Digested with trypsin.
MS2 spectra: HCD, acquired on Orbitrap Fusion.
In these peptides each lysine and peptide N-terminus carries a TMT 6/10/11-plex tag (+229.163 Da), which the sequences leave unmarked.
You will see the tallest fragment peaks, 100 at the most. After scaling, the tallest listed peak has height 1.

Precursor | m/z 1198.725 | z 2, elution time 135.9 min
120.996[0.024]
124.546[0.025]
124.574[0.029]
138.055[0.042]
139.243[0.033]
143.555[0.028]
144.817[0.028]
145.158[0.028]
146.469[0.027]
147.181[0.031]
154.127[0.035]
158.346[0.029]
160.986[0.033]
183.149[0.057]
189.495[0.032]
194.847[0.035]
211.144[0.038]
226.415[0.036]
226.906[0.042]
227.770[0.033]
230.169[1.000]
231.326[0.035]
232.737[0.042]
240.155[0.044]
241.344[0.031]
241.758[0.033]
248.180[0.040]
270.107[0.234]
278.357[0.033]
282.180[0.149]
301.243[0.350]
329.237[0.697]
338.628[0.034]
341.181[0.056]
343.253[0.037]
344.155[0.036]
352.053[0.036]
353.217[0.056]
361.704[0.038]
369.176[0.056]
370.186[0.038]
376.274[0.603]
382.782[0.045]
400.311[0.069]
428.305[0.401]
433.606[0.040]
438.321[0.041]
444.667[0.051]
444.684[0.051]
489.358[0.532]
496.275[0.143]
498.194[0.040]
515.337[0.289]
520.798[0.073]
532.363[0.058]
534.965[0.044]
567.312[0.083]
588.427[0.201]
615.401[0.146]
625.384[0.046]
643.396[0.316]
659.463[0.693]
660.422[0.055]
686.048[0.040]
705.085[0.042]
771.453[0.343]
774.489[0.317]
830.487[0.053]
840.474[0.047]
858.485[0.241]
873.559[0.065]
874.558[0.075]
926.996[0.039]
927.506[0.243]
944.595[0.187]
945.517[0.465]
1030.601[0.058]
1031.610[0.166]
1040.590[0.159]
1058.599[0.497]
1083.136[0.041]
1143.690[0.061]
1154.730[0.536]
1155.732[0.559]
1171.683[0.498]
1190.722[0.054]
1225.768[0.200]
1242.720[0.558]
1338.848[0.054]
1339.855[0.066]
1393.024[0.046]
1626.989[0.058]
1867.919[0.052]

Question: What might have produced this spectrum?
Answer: VVSQQSSLLAPIAVDAVLK
Confidence: very high

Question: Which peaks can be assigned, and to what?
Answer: 376.274 -> y1, 489.358 -> y2, 588.427 -> y3, 659.463 -> y4, 774.489 -> y5, 873.559 -> y6, 944.595 -> y7, 1154.730 -> y9, 1225.768 -> y10, 1338.848 -> y11, 329.237 -> b1, 428.305 -> b2, 515.337 -> b3, 643.396 -> b4, 771.453 -> b5, 858.485 -> b6, 945.517 -> b7, 1058.599 -> b8, 1171.683 -> b9, 1242.720 -> b10, 625.384 -> b4-18, 840.474 -> b6-18, 927.506 -> b7-18, 1040.590 -> b8-18, 301.243 -> a1, 400.311 -> a2, 615.401 -> a4, 830.487 -> a6, 1030.601 -> a8, 1143.690 -> a9, 183.149 -> int(PI-28), 211.144 -> int(PI), 282.180 -> int(LAP), 344.155 -> int(SQQ), 353.217 -> int(APIA), 496.275 -> int(PIAVD), 567.312 -> int(PIAVDA), 230.169 -> whole tag, 1155.732 -> y9 isotope, 1339.855 -> y11 isotope

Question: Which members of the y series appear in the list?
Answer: y1, y2, y3, y4, y5, y6, y7, y9, y10 and y11.

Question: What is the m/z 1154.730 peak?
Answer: m/z 1154.730, ion y9, the last 9 residues (PIAVDAVLK), charge 1+.

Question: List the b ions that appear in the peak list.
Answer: b1, b2, b3, b4, b5, b6, b7, b8, b9 and b10.